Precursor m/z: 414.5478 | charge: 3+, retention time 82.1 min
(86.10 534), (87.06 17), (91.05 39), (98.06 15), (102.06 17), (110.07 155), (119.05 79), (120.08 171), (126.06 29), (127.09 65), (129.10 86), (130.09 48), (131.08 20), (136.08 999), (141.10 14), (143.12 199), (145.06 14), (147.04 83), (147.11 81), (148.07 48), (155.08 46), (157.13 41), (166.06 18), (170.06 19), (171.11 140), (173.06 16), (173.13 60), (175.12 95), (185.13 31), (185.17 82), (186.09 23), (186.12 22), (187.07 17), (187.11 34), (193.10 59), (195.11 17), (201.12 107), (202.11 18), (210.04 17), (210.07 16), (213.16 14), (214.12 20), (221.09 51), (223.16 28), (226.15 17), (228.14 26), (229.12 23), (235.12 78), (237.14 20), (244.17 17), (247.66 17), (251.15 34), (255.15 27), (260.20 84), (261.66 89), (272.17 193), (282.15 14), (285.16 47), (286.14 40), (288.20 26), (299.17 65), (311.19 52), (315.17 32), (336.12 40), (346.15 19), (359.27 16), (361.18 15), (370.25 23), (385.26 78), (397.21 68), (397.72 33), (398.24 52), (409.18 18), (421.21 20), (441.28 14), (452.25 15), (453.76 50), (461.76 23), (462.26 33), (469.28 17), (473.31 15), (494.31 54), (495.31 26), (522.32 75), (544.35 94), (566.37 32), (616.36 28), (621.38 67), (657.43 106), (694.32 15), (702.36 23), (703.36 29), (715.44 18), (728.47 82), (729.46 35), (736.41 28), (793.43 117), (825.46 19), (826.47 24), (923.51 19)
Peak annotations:
175.12 → y1 +R
272.17 → y2 +P
385.26 → y3 +I
261.66 → y4^2+ +H
621.38 → y5 +V
311.19 → y5^2+
736.41 → y6 +D
793.43 → y7 +G
397.21 → y7^2+
453.76 → y8^2+ +I
221.09 → b2 +YG
336.12 → b3 +D
255.15 → y2-NH3
193.10 → a2
143.12 → int IG-CO
145.06 → int GD-CO
171.11 → int IG
173.06 → int GD
201.12 → int DI-CO
223.16 → int HI-CO
229.12 → int DI
237.14 → int VH
251.15 → int HI
286.14 → int GDI
409.18 → int GDVH
86.10 → immonium L/I
110.07 → immonium H
136.08 → immonium Y
Likeliest peptide: YGDIGDVHIPR [99%]
Modified residues: none | Elemental formula: C55H84N16O17 | Theoretical neutral mass: 1240.6200 Da | Precursor error: +1.2 ppm | Bond coverage: 9 of 10 | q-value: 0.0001 | Protein: Probable splicing factor, arginine/serine-rich 4 (rsp-4, Q09511) | Species: Caenorhabditis elegans | Observed mass: 1240.622 Da | Order taken from the database: Y1-G2

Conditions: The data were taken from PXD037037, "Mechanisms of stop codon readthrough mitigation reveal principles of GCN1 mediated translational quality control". The study covers Caenorhabditis elegans and Homo sapiens. Protease used: trypsin. The mass spectrometer used was Q Exactive HF, with HCD as the fragmentation method.